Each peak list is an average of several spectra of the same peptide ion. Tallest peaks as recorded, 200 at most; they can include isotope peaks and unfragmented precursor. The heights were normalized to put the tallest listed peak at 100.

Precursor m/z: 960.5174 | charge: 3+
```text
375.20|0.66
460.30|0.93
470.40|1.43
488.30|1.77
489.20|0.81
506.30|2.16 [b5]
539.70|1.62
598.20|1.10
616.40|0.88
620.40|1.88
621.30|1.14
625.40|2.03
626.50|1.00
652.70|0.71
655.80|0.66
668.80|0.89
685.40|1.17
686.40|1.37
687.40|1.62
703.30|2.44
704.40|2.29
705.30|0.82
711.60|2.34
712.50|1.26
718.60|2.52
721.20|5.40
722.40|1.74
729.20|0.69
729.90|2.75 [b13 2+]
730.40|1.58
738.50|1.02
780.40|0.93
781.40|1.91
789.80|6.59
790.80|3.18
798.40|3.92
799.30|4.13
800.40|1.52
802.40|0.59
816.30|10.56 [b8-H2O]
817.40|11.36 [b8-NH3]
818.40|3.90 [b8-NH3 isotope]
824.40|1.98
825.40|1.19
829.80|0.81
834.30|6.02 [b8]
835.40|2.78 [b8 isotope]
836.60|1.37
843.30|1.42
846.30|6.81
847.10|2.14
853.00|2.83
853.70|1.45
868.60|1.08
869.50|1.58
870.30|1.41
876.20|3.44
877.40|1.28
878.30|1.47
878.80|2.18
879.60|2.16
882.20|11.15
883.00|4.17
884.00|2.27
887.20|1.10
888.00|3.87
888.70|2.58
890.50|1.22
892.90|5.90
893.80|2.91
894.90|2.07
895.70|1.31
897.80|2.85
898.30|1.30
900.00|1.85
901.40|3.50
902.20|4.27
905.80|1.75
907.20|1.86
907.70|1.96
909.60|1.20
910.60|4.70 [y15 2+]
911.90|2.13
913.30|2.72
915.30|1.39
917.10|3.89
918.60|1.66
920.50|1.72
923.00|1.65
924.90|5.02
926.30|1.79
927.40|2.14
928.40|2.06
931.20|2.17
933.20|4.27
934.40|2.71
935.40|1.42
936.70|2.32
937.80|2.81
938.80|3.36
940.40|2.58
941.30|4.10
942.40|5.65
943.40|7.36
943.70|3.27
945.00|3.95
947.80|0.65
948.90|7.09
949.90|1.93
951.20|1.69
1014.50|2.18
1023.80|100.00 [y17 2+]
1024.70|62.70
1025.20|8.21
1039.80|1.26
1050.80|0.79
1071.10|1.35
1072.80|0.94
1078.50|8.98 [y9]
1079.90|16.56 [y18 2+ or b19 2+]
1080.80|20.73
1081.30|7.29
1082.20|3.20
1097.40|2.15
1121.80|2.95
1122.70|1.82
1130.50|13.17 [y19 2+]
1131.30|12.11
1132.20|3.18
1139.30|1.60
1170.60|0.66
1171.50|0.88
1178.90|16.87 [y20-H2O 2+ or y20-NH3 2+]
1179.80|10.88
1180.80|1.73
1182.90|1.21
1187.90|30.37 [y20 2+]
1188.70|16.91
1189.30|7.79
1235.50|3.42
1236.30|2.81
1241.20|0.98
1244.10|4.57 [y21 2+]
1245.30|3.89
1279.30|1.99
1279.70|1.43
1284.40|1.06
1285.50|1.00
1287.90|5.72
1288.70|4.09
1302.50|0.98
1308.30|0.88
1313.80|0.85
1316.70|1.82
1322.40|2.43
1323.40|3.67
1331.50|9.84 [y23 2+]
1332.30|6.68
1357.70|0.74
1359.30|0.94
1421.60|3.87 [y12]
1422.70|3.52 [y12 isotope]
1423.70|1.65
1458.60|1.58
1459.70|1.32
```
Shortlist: {"AFSSLNTLPEELRPFVPLFC[Carbamidomethyl]TVLTK": "secure"}
PTMs: carbamidomethylation on C20; Molecular formula: C134H211N31O37S; Calculated monoisotopic mass: 2878.5303 Da; Share of listed intensity explained: 35%; Residues whose order the peaks leave open: A1-F2, T7-L8, P9-E10, E11-R13, P14-V16, P17-K25

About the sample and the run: The sample is from Rattus norvegicus. Fragmentation mode: CID. MS2 resolution: low (0.5 m/z tolerance).